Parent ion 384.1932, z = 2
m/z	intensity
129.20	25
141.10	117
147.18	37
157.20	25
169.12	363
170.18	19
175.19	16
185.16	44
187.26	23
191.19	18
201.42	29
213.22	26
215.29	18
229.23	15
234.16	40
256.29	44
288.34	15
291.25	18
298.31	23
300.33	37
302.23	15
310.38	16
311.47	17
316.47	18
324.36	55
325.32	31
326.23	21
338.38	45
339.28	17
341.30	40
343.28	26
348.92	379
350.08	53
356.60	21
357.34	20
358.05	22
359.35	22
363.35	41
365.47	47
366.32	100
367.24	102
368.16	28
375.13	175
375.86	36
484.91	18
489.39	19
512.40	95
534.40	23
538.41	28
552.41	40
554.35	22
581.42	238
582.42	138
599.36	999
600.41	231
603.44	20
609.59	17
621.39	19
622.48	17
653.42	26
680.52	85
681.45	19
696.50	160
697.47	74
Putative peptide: APSMFSK [fairly confident, 95%]
Mods: none
Bonds covered: 5 of 6
Protein: Small ribosomal subunit protein eS1 (Q64FN2)
Neutral mass: 766.372 Da
Order not fixed by the main ion series: M4-F5
Peak annotations:
129.20	25	y1-H2O
141.10	117	a2
147.18	37	y1
157.20	25	n/a
169.12	363	b2
170.18	19	n/a
175.19	16	n/a
185.16	44	n/a
187.26	23	n/a
191.19	18	n/a
201.42	29	n/a
213.22	26	n/a
215.29	18	n/a
229.23	15	n/a
234.16	40	y2
256.29	44	b3
288.34	15	n/a
291.25	18	n/a
298.31	23	n/a
300.33	37	n/a
302.23	15	n/a
310.38	16	n/a
311.47	17	n/a
316.47	18	n/a
324.36	55	n/a
325.32	31	n/a
326.23	21	n/a
338.38	45	n/a
339.28	17	n/a
341.30	40	n/a
343.28	26	n/a
348.92	379	y6++
350.08	53	n/a
356.60	21	n/a
357.34	20	n/a
358.05	22	n/a
359.35	22	n/a
363.35	41	y3-H2O
365.47	47	n/a
366.32	100	n/a
367.24	102	n/a
368.16	28	n/a
375.13	175	parent-H2O++
375.86	36	n/a
484.91	18	n/a
489.39	19	n/a
512.40	95	y4
534.40	23	b5
538.41	28	n/a
552.41	40	n/a
554.35	22	n/a
581.42	238	y5-H2O
582.42	138	n/a
599.36	999	y5
600.41	231	y5 iso1
603.44	20	b6-H2O
609.59	17	n/a
621.39	19	n/a
622.48	17	n/a
653.42	26	n/a
680.52	85	n/a
681.45	19	n/a
696.50	160	y6
697.47	74	y6 iso1

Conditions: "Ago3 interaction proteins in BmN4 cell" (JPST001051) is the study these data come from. The sample comes from Bombyx mori. The sample: strain: BmN4; material: cell lysate; extract: anti-Ago3 immunoprecipitate. Peptides were generated by digestion with trypsin. MS instrument: LTQ Orbitrap Velos | fragmentation: CID. The fragment scans are low resolution (about ±0.5 m/z).